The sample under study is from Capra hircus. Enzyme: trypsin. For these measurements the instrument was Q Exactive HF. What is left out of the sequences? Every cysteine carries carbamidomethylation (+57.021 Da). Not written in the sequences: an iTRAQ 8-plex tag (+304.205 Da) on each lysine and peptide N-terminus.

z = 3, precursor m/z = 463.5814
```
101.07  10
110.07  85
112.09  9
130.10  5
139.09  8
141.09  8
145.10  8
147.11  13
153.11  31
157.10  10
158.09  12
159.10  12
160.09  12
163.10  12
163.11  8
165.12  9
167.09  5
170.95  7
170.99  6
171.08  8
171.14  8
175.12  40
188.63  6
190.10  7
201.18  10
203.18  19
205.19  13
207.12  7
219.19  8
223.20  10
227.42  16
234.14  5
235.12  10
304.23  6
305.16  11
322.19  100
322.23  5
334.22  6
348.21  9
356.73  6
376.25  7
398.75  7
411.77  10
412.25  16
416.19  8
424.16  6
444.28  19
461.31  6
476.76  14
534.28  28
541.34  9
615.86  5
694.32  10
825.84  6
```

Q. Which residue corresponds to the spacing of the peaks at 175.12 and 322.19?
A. The observed gap, 147.07, agrees with the residue mass of phenylalanine (F), 147.07.

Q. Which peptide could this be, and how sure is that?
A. RPHQEDFR
Certainty: almost certain, 99%
Also possible: n/a

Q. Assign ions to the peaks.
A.
y2 322.19
imm(H) 110.07
y1 175.12
b6²⁺ 534.28
b4²⁺ 412.25
b5²⁺ 476.76
y1-NH3 158.09
y2-NH3 305.16
y5 694.32
imm(Q) 101.07
int(PH) 235.12
b3²⁺ 348.21
b2-NH3 541.34
imm(R-NH3) 112.09
y6²⁺ 416.19
int(PH-CO) 207.12
b1 461.31